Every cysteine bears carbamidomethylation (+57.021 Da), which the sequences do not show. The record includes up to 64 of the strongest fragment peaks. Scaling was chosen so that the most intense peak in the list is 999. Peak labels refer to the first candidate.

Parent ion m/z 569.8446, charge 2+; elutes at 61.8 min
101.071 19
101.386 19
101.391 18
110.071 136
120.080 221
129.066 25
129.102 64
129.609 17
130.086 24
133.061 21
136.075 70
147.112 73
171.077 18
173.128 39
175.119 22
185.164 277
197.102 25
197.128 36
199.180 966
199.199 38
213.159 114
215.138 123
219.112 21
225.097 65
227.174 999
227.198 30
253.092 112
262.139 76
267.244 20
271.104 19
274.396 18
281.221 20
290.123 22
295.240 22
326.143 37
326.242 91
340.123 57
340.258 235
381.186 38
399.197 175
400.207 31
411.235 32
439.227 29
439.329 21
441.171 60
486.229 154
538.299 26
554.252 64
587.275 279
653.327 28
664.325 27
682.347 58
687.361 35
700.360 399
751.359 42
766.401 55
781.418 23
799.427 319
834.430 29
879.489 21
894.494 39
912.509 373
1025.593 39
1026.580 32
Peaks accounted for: y1 (147.112), y2 (262.139), y3 (399.197), y4 (486.229), y5 (587.275), y6 (700.360), y7 (799.427), y8 (912.509), y9 (1025.593), b2 (227.174), b3 (340.258), b4 (439.329), y1-H2O (129.102), y1-NH3 (130.086), y3-H2O (381.186), y6-H2O (682.347), y7-H2O (781.418), y8-H2O (894.494), a2 (199.180), internal LV-CO (185.164), internal SH-CO (197.102), internal LT-H2O (197.128), internal LV (213.159), internal LT (215.138), internal SH (225.097), internal HD (253.092), internal TSH (326.143), internal LLV (326.242), internal SHD (340.123), internal LTSH (439.227), internal TSHD (441.171), imm(H) (110.071)
Putative peptide: ILLVLTSHDK
Certainty: confident, 99%
Could also be: none
Mods: none; Elemental formula: C52H91N13O15; Calculated mass: 1137.6758 Da; Mass error: -1.0 ppm; Backbone bonds with an ion: 9 of 9; Observed mass: 1137.675 Da

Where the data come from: Digestion: trypsin. The peptide ions were fragmented by HCD; the mass spectrometer was Q Exactive.